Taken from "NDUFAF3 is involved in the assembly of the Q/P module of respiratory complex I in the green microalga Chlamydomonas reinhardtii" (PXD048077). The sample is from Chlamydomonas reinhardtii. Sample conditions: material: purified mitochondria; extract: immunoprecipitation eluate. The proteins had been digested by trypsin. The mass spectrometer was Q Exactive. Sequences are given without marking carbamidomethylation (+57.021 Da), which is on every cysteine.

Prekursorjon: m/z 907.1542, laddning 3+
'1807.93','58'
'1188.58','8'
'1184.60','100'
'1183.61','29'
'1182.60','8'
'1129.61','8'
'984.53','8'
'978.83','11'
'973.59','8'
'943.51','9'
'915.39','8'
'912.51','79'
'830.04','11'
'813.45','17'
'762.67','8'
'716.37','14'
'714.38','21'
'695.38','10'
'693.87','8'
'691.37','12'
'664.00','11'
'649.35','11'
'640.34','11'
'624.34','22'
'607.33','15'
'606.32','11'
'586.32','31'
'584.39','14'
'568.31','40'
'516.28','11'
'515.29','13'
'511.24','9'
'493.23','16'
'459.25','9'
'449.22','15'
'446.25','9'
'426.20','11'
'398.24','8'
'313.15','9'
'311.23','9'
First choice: SGSIVAAGAVVPPNTTIPSGQVWAGSPAK [good]
PTMs: none; Formula: C121H195N33O38; Calculated mass: 2718.4341 Da; Error: +2.5 ppm; Protein's organism: Chlamydomonas reinhardtii; Residues whose order the peaks leave open: S1-A6, G8-A9, P12-T16, P18-G20, Q21-V22, W23-A24, G25-K29
Ions assigned: 459.25 = y5 | 515.29 = b6 | 568.31 = b7-H2O | 586.32 = b7 | 624.34 = int(PPNTTI) | 640.34 = y13-H2O^2 | 649.35 = y13^2 | 714.38 = b9 | 716.37 = y7 | 813.45 = b10 | 912.51 = b11 | 943.51 = y9 | 1129.61 = y24-H2O^2 | 1184.60 = y12 | 1807.93 = y18